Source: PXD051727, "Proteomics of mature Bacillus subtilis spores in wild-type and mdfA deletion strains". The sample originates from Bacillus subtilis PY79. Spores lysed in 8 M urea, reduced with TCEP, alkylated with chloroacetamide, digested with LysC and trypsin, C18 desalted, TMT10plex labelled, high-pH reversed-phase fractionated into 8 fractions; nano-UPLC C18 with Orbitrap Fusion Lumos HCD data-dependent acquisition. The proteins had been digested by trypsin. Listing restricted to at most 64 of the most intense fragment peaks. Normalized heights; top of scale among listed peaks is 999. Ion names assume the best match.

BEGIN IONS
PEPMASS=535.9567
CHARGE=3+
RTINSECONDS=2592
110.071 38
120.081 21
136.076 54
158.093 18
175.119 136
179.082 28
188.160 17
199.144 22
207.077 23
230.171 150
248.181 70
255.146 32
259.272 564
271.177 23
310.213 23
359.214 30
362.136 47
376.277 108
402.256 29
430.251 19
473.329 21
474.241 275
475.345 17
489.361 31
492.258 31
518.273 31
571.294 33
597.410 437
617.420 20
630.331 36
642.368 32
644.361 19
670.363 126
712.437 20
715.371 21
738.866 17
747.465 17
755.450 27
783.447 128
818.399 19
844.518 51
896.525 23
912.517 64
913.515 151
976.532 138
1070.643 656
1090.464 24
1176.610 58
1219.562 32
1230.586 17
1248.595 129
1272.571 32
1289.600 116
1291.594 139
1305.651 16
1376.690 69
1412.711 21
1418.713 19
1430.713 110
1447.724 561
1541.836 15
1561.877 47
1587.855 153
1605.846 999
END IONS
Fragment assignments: no ion series assigned
Matches: no reliable match
Measured neutral mass: 1604.848 Da